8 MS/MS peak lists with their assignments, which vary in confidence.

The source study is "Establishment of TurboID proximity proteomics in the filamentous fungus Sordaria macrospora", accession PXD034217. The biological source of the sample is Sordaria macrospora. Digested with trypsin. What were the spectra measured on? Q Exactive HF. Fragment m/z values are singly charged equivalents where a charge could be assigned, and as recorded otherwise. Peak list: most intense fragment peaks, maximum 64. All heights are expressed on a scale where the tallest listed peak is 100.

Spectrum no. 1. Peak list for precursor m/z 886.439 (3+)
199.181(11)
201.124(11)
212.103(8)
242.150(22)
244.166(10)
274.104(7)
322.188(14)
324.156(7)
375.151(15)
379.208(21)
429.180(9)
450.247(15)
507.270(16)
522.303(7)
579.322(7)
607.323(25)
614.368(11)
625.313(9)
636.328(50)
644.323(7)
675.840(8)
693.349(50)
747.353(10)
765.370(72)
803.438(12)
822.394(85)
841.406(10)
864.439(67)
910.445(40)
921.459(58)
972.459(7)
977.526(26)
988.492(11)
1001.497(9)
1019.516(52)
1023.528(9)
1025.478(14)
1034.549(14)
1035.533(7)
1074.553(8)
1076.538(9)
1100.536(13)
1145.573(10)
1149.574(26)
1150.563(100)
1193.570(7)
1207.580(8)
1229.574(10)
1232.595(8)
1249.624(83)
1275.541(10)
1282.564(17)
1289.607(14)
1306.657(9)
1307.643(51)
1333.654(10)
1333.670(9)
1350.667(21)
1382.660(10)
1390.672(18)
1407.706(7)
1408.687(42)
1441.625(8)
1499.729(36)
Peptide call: LQVEHPVSEMVTGTD[Carbamidomethyl]LVEWQFR
Match probability: 65%
Other possibilities: LQVEHPVSEMVTGTDLVE[Carbamidomethyl]WQFR, 10%
The fragments leave the site open.
Precursor neutral mass: 2656.295 Da
Annotated peaks, taking the likeliest candidate:
199.181(11) [?]
201.124(11) [internal VT]
212.103(8) [?]
242.150(22) [b2+]
244.166(10) [?]
274.104(7) [internal TD[Carbamidomethyl]]
322.188(14) [y2+]
324.156(7) [?]
375.151(15) [?]
379.208(21) [?]
429.180(9) [?]
450.247(15) [y3+]
507.270(16) [?]
522.303(7) [?]
579.322(7) [a5+]
607.323(25) [b5+]
614.368(11) [?]
625.313(9) [b11++]
636.328(50) [y4+]
644.323(7) [?]
675.840(8) [b12++]
693.349(50) [?]
747.353(10) [y5-H2O+]
765.370(72) [y5+]
803.438(12) [b7+]
822.394(85) [?]
841.406(10) [?]
864.439(67) [y6+]
910.445(40) [?]
921.459(58) [?]
972.459(7) [?]
977.526(26) [y7+]
988.492(11) [?]
1001.497(9) [b9-H2O+]
1019.516(52) [b9+]
1023.528(9) [?]
1025.478(14) [?]
1034.549(14) [?]
1035.533(7) [?]
1074.553(8) [?]
1076.538(9) [?]
1100.536(13) [?]
1145.573(10) [?]
1149.574(26) [y8+]
1150.563(100) [b10+]
1193.570(7) [?]
1207.580(8) [?]
1229.574(10) [?]
1232.595(8) [b11-NH3+]
1249.624(83) [b11+]
1275.541(10) [?]
1282.564(17) [?]
1289.607(14) [?]
1306.657(9) [?]
1307.643(51) [y10+]
1333.654(10) [b12-NH3+]
1333.670(9) [?]
1350.667(21) [b12+]
1382.660(10) [?]
1390.672(18) [b13-NH3+]
1407.706(7) [b13+]
1408.687(42) [y11+]
1441.625(8) [?]
1499.729(36) [?]

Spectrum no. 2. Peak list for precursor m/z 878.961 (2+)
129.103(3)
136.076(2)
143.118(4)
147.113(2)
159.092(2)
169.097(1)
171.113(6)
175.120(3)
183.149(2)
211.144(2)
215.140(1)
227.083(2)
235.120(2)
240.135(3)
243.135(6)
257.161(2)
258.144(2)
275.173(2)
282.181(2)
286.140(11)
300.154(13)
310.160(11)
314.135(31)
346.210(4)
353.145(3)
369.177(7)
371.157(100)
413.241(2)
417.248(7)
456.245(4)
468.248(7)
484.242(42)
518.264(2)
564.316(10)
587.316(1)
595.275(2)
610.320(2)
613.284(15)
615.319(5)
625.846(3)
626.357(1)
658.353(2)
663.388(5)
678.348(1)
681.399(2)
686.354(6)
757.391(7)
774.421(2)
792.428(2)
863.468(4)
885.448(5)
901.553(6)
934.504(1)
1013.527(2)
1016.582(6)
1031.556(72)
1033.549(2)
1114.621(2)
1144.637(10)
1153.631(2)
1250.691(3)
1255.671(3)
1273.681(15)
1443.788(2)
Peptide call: [Formyl]-GDLGIEIPAAEVFAAQK
Match probability: 90%
Other possibilities: none
Matched intensity: 85% | Species: Sordaria macrospora | Precursor neutral mass: 1755.907 Da
Annotated peaks:
129.103(3) [y1-H2O+]
136.076(2) [?]
143.118(4) [internal LG-CO]
147.113(2) [y1+]
159.092(2) [?]
169.097(1) [internal PA]
171.113(6) [internal LG]
175.120(3) [?]
183.149(2) [internal IP-CO]
211.144(2) [internal IP]
215.140(1) [internal IE-CO]
227.083(2) [?]
235.120(2) [?]
240.135(3) [internal PAA]
243.135(6) [internal IE]
257.161(2) [y2-H2O+]
258.144(2) [y2-NH3+]
275.173(2) [y2+]
282.181(2) [internal IPA]
286.140(11) [a3+]
300.154(13) [internal GIE]
310.160(11) [?]
314.135(31) [b3+]
346.210(4) [y3+]
353.145(3) [b4-H2O+]
369.177(7) [internal PAAE]
371.157(100) [b4+]
413.241(2) [internal LGIE]
417.248(7) [y4+]
456.245(4) [a5+]
468.248(7) [internal PAAEV]
484.242(42) [b5+]
518.264(2) [?]
564.316(10) [y5+]
587.316(1) [?]
595.275(2) [b6-H2O+]
610.320(2) [?]
613.284(15) [b6+]
615.319(5) [internal PAAEVF]
625.846(3) [?]
626.357(1) [?]
658.353(2) [?]
663.388(5) [y6+]
678.348(1) [?]
681.399(2) [?]
686.354(6) [?]
757.391(7) [?]
774.421(2) [y7-H2O+]
792.428(2) [y7+]
863.468(4) [y8+]
885.448(5) [?]
901.553(6) [?]
934.504(1) [y9+]
1013.527(2) [?]
1016.582(6) [?]
1031.556(72) [y10+]
1033.549(2) [?]
1114.621(2) [?]
1144.637(10) [y11+]
1153.631(2) [?]
1250.691(3) [?]
1255.671(3) [y12-H2O+]
1273.681(15) [y12+]
1443.788(2) [y14+]

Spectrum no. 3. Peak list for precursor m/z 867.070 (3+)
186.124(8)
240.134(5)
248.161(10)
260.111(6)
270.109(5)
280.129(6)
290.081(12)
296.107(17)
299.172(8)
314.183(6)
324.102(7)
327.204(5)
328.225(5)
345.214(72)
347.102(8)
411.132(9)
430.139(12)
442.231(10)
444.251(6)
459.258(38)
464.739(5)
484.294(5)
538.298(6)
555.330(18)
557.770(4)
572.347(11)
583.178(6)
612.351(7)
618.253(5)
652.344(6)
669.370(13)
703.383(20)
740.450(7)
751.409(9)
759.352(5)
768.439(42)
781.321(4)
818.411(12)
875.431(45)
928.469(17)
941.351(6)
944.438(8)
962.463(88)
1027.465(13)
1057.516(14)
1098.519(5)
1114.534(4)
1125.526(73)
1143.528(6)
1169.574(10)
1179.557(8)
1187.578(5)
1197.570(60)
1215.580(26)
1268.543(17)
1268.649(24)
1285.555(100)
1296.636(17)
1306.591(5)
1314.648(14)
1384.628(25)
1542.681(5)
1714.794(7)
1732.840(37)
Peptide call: AVQK[Carbamidomethyl]AGGVC[Carbamidomethyl]EGTVC[Carbamidomethyl]YSGDMLNPTK
Match probability: 70%
Other possibilities: none
Precursor neutral mass: 2598.188 Da
Annotated peaks:
186.124(8) [?]
240.134(5) [?]
248.161(10) [y2+]
260.111(6) [?]
270.109(5) [?]
280.129(6) [?]
290.081(12) [internal C[Carbamidomethyl]E]
296.107(17) [internal C[Carbamidomethyl]Y-CO]
299.172(8) [b3+]
314.183(6) [internal QK[Carbamidomethyl]]
324.102(7) [internal C[Carbamidomethyl]Y]
327.204(5) [y3-H2O+]
328.225(5) [?]
345.214(72) [y3+]
347.102(8) [internal C[Carbamidomethyl]EG]
411.132(9) [internal C[Carbamidomethyl]YS]
430.139(12) [?]
442.231(10) [y4-NH3+]
444.251(6) [?]
459.258(38) [y4+]
464.739(5) [b9++]
484.294(5) [b4+]
538.298(6) [b5-NH3+]
555.330(18) [b5+]
557.770(4) [b11++]
572.347(11) [y5+]
583.178(6) [?]
612.351(7) [b6+]
618.253(5) [?]
652.344(6) [b7-NH3+]
669.370(13) [b7+]
703.383(20) [y6+]
740.450(7) [?]
751.409(9) [b8-NH3+]
759.352(5) [?]
768.439(42) [b8+]
781.321(4) [?]
818.411(12) [y7+]
875.431(45) [y8+]
928.469(17) [b9+]
941.351(6) [?]
944.438(8) [?]
962.463(88) [y9+]
1027.465(13) [?]
1057.516(14) [b10+]
1098.519(5) [?]
1114.534(4) [b11+]
1125.526(73) [y10+]
1143.528(6) [?]
1169.574(10) [?]
1179.557(8) [?]
1187.578(5) [?]
1197.570(60) [b12-H2O+]
1215.580(26) [b12+]
1268.543(17) [y11-NH3+]
1268.649(24) [?]
1285.555(100) [y11+]
1296.636(17) [b13-H2O+]
1306.591(5) [?]
1314.648(14) [b13+]
1384.628(25) [y12+]
1542.681(5) [?]
1714.794(7) [?]
1732.840(37) [?]

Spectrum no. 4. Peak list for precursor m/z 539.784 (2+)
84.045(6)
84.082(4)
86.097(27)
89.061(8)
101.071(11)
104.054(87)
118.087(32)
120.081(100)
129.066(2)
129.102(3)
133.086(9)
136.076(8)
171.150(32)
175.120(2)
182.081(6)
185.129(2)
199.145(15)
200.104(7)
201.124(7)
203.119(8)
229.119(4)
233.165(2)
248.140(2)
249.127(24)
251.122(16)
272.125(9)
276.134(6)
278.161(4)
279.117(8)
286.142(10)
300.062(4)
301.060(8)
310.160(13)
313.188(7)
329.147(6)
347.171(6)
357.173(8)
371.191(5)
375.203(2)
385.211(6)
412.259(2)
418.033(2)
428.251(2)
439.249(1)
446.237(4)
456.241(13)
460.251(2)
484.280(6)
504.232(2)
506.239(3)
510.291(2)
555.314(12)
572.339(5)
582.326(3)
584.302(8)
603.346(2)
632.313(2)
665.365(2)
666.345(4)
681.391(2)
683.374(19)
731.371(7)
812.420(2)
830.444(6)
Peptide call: VVGDLAQFMV
Match probability: 99%
Other possibilities: none
Matched intensity: 75% | Species: Sordaria macrospora | Precursor neutral mass: 1077.553 Da
Annotated peaks:
84.045(6) [imm(Q-NH3)]
84.082(4) [?]
86.097(27) [imm(L/I)]
89.061(8) [?]
101.071(11) [imm(Q)]
104.054(87) [imm(M)]
118.087(32) [y1+]
120.081(100) [imm(F)]
129.066(2) [?]
129.102(3) [?]
133.086(9) [?]
136.076(8) [?]
171.150(32) [a2+]
175.120(2) [?]
182.081(6) [?]
185.129(2) [internal LA]
199.145(15) [b2+]
200.104(7) [internal AQ]
201.124(7) [internal DL-CO]
203.119(8) [?]
229.119(4) [internal DL]
233.165(2) [?]
248.140(2) [internal QF-CO]
249.127(24) [y2+]
251.122(16) [internal FM-CO]
272.125(9) [internal VGD]
276.134(6) [internal QF]
278.161(4) [?]
279.117(8) [internal FM]
286.142(10) [internal GDL]
300.062(4) [?]
301.060(8) [?]
310.160(13) [?]
313.188(7) [internal LAQ]
329.147(6) [?]
347.171(6) [internal AQF]
357.173(8) [?]
371.191(5) [b4+]
375.203(2) [?]
385.211(6) [internal VGDL]
412.259(2) [?]
418.033(2) [?]
428.251(2) [?]
439.249(1) [?]
446.237(4) [?]
456.241(13) [?]
460.251(2) [?]
484.280(6) [b5+]
504.232(2) [?]
506.239(3) [?]
510.291(2) [?]
555.314(12) [b6+]
572.339(5) [?]
582.326(3) [?]
584.302(8) [?]
603.346(2) [?]
632.313(2) [?]
665.365(2) [b7-H2O+]
666.345(4) [b7-NH3+]
681.391(2) [?]
683.374(19) [b7+]
731.371(7) [?]
812.420(2) [?]
830.444(6) [b8+]

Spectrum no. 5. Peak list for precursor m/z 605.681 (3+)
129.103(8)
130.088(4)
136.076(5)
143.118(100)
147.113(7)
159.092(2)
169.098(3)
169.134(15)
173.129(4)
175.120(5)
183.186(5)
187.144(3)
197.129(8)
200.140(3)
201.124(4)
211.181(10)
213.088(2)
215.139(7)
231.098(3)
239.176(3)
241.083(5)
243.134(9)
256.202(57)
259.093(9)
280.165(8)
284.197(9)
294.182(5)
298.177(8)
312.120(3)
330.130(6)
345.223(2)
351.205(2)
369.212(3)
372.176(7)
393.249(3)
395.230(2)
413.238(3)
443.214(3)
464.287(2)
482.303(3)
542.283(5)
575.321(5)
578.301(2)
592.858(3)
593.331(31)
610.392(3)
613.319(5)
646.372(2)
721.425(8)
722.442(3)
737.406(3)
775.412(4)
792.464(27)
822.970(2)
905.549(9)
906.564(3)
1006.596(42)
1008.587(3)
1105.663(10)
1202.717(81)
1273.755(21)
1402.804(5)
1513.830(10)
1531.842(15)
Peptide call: [Carbamidomethyl]-IIEEAPVTIAKPTTFK
Match probability: 85%
Other possibilities: none
Matched intensity: 90% | Species: Sordaria macrospora | Precursor neutral mass: 1814.021 Da
Annotated peaks:
129.103(8) [y1-H2O+]
130.088(4) [y1-NH3+]
136.076(5) [?]
143.118(100) [a1+]
147.113(7) [y1+]
159.092(2) [?]
169.098(3) [internal AP]
169.134(15) [internal PV-CO]
173.129(4) [internal VT-CO]
175.120(5) [?]
183.186(5) [?]
187.144(3) [internal TI-CO]
197.129(8) [internal PV]
200.140(3) [internal AK]
201.124(4) [internal VT]
211.181(10) [?]
213.088(2) [?]
215.139(7) [internal TI]
231.098(3) [internal EE-CO]
239.176(3) [?]
241.083(5) [internal EE-H2O]
243.134(9) [internal IE]
256.202(57) [a2+]
259.093(9) [internal EE]
280.165(8) [internal PVT-H2O]
284.197(9) [b2+]
294.182(5) [y2+]
298.177(8) [internal PVT]
312.120(3) [internal EEA-H2O]
330.130(6) [internal EEA]
345.223(2) [?]
351.205(2) [?]
369.212(3) [internal APVT]
372.176(7) [internal IEE]
393.249(3) [?]
395.230(2) [y3+]
413.238(3) [b3+]
443.214(3) [internal IEEA]
464.287(2) [?]
482.303(3) [?]
542.283(5) [b4+]
575.321(5) [y5-H2O+]
578.301(2) [?]
592.858(3) [y11-H2O++]
593.331(31) [y5+]
610.392(3) [internal PVTIAK]
613.319(5) [b5+]
646.372(2) [?]
721.425(8) [y6+]
722.442(3) [?]
737.406(3) [?]
775.412(4) [?]
792.464(27) [y7+]
822.970(2) [y15++]
905.549(9) [y8+]
906.564(3) [?]
1006.596(42) [y9+]
1008.587(3) [?]
1105.663(10) [y10+]
1202.717(81) [y11+]
1273.755(21) [y12+]
1402.804(5) [y13+]
1513.830(10) [y14-H2O+]
1531.842(15) [y14+]

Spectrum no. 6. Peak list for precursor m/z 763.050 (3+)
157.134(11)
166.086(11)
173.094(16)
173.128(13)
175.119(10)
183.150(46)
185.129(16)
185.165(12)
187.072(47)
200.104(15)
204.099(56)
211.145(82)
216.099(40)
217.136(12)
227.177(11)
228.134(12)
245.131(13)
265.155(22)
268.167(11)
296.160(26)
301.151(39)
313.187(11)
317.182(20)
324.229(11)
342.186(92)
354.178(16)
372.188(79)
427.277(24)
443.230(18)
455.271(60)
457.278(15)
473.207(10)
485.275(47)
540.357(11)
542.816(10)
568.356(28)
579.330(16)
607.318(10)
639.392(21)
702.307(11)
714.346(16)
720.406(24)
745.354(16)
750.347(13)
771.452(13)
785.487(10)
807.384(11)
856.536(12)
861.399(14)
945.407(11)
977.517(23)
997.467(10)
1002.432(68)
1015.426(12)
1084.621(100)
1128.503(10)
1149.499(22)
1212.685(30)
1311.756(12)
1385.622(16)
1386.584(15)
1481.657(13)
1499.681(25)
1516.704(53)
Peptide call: TAQAINDFNNGEQLPLMILAN
Match probability: 90%
Other possibilities: none
Matched intensity: 46% | Species: Sordaria macrospora | Precursor neutral mass: 2286.128 Da
Annotated peaks:
157.134(11) [?]
166.086(11) [?]
173.094(16) [b2+]
173.128(13) [?]
175.119(10) [?]
183.150(46) [?]
185.129(16) [?]
185.165(12) [?]
187.072(47) [y2-NH3+]
200.104(15) [?]
204.099(56) [y2+]
211.145(82) [?]
216.099(40) [?]
217.136(12) [?]
227.177(11) [?]
228.134(12) [?]
245.131(13) [?]
265.155(22) [?]
268.167(11) [?]
296.160(26) [?]
301.151(39) [b3+]
313.187(11) [internal QAI]
317.182(20) [y3+]
324.229(11) [internal LPL]
342.186(92) [internal PLM]
354.178(16) [b4-H2O+]
372.188(79) [b4+]
427.277(24) [?]
443.230(18) [?]
455.271(60) [internal LPLM]
457.278(15) [a5+]
473.207(10) [?]
485.275(47) [b5+]
540.357(11) [?]
542.816(10) [?]
568.356(28) [internal PLMIL]
579.330(16) [?]
607.318(10) [?]
639.392(21) [internal PLMILA]
702.307(11) [?]
714.346(16) [b7+]
720.406(24) [?]
745.354(16) [?]
750.347(13) [?]
771.452(13) [y7+]
785.487(10) [?]
807.384(11) [?]
856.536(12) [?]
861.399(14) [b8+]
945.407(11) [?]
977.517(23) [?]
997.467(10) [?]
1002.432(68) [?]
1015.426(12) [?]
1084.621(100) [?]
1128.503(10) [b11-H2O+]
1149.499(22) [?]
1212.685(30) [?]
1311.756(12) [?]
1385.622(16) [b13-H2O+]
1386.584(15) [b13-NH3+]
1481.657(13) [?]
1499.681(25) [b14-NH3+]
1516.704(53) [b14+]

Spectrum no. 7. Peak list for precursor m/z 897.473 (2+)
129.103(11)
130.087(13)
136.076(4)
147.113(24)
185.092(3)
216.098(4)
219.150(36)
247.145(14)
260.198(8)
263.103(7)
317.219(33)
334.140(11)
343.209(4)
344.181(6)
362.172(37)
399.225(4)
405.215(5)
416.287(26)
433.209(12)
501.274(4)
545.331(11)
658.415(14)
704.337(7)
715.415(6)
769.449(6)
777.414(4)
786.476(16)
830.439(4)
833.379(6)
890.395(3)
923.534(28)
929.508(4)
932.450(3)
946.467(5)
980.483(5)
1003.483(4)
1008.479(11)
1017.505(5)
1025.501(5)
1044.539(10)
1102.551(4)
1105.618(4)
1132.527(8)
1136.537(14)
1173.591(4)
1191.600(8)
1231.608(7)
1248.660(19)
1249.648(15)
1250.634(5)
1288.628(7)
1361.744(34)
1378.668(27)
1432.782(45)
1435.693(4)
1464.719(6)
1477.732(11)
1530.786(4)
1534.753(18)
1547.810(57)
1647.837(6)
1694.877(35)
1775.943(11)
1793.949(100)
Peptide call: VFDALN[Ammonia-loss]DIHQLEVGIK
Match probability: 70%
Other possibilities: none
Precursor neutral mass: 1792.931 Da
Annotated peaks:
129.103(11) [y1-H2O+]
130.087(13) [y1-NH3+]
136.076(4) [?]
147.113(24) [y1+]
185.092(3) [?]
216.098(4) [?]
219.150(36) [a2+]
247.145(14) [b2+]
260.198(8) [y2+]
263.103(7) [internal FD]
317.219(33) [y3+]
334.140(11) [internal FDA]
343.209(4) [?]
344.181(6) [?]
362.172(37) [b3+]
399.225(4) [internal LEVG]
405.215(5) [a4+]
416.287(26) [y4+]
433.209(12) [b4+]
501.274(4) [?]
545.331(11) [y5+]
658.415(14) [y6+]
704.337(7) [?]
715.415(6) [?]
769.449(6) [y7-NH3+]
777.414(4) [?]
786.476(16) [y7+]
830.439(4) [?]
833.379(6) [?]
890.395(3) [?]
923.534(28) [y8+]
929.508(4) [?]
932.450(3) [?]
946.467(5) [?]
980.483(5) [a9+]
1003.483(4) [?]
1008.479(11) [b9+]
1017.505(5) [?]
1025.501(5) [?]
1044.539(10) [?]
1102.551(4) [?]
1105.618(4) [?]
1132.527(8) [?]
1136.537(14) [b10+]
1173.591(4) [?]
1191.600(8) [?]
1231.608(7) [b11-H2O+]
1248.660(19) [y11+]
1249.648(15) [?]
1250.634(5) [?]
1288.628(7) [?]
1361.744(34) [y12+]
1378.668(27) [b12+]
1432.782(45) [y13+]
1435.693(4) [?]
1464.719(6) [?]
1477.732(11) [b13+]
1530.786(4) [y14-NH3+]
1534.753(18) [b14+]
1547.810(57) [y14+]
1647.837(6) [b15+]
1694.877(35) [y15+]
1775.943(11) [?]
1793.949(100) [parent+]

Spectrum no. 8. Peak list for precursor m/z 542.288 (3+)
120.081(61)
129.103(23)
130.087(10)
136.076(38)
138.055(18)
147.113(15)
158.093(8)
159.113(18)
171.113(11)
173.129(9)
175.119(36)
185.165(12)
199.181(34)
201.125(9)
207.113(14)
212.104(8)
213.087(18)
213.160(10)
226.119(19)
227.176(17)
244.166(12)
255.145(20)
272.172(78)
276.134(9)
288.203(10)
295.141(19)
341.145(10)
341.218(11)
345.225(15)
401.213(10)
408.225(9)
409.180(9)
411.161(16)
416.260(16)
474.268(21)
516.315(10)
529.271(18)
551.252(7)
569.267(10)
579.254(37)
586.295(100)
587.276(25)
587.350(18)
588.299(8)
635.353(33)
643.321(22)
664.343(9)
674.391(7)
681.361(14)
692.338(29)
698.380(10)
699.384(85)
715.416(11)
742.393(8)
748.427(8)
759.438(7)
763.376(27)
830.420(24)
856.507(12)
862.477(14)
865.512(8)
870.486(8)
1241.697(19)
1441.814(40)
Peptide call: [Carbamidomethyl]-HSEPALAFQLELGR
Match probability: 45%
Other possibilities: H[Carbamidomethyl]SEPALAFQLELGR, 20%; HSE[Carbamidomethyl]PALAFQLELGR, 10%
The fragments leave the site open.
Precursor neutral mass: 1623.842 Da
Annotated peaks, taking the likeliest candidate:
120.081(61) [imm(F)]
129.103(23) [?]
130.087(10) [?]
136.076(38) [?]
138.055(18) [?]
147.113(15) [?]
158.093(8) [y1-NH3+]
159.113(18) [?]
171.113(11) [?]
173.129(9) [?]
175.119(36) [y1+]
185.165(12) [?]
199.181(34) [?]
201.125(9) [?]
207.113(14) [?]
212.104(8) [?]
213.087(18) [?]
213.160(10) [?]
226.119(19) [?]
227.176(17) [?]
244.166(12) [?]
255.145(20) [?]
272.172(78) [?]
276.134(9) [?]
288.203(10) [?]
295.141(19) [?]
341.145(10) [?]
341.218(11) [?]
345.225(15) [y3+]
401.213(10) [?]
408.225(9) [?]
409.180(9) [?]
411.161(16) [b3+]
416.260(16) [?]
474.268(21) [y4+]
516.315(10) [?]
529.271(18) [?]
551.252(7) [?]
569.267(10) [?]
579.254(37) [b5+]
586.295(100) [?]
587.276(25) [?]
587.350(18) [y5+]
588.299(8) [?]
635.353(33) [?]
643.321(22) [?]
664.343(9) [a6+]
674.391(7) [?]
681.361(14) [?]
692.338(29) [b6+]
698.380(10) [y6-NH3+]
699.384(85) [?]
715.416(11) [y6+]
742.393(8) [?]
748.427(8) [?]
759.438(7) [?]
763.376(27) [b7+]
830.420(24) [?]
856.507(12) [?]
862.477(14) [y7+]
865.512(8) [?]
870.486(8) [?]
1241.697(19) [?]
1441.814(40) [?]